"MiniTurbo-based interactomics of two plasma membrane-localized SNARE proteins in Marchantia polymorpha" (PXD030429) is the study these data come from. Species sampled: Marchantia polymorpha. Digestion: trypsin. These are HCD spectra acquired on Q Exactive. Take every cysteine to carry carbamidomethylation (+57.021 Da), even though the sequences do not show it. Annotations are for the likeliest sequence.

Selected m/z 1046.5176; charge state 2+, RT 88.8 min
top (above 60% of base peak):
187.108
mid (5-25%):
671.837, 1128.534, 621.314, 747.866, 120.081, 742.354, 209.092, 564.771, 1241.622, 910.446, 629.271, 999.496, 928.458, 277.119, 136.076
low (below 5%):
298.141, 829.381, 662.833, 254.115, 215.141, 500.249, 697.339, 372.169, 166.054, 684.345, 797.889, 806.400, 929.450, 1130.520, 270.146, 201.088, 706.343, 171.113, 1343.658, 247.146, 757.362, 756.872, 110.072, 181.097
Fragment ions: 187.108 is y2 +PA, 372.169 is b3 +AYH, 629.271 is b5 +EQ, 742.354 is b6 +L, 829.381 is b7 +S, 928.458 is b8 +V, 999.496 is b9 +A, 500.249 is b9++, 1128.534 is b10 +E, 564.771 is b10++, 1241.622 is b11 +I, 621.314 is b11++, 671.837 is b12++ +T, 298.141 is y3-H2O, 910.446 is b8-H2O, 662.833 is b12-H2O++, 706.343 is b13-H2O++, 756.872 is b14-H2O++, 757.362 is b14-NH3++, 806.400 is b15-H2O++, 171.113 is internal VA, 201.088 is internal AE, 215.141 is internal IT, 247.146 is internal VF, 277.119 is internal FE, 110.072 is H immonium, 120.081 is F immonium, 136.076 is Y immonium
Interpretation: AYHEQLSVAEITSTVFEPA (confident)
Mods: none | Chemical formula: C94H142N22O32 | Calculated mass: 2091.0161 Da | Mass error: +2.2 ppm | Cleavages seen: 10 of 18 | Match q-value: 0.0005 | Taxon: Marchantia polymorpha | Cleavage: one end was not made by the enzyme | Order not fixed by the main ion series: A1-H3, E4-Q5, S13-E17, P18-A19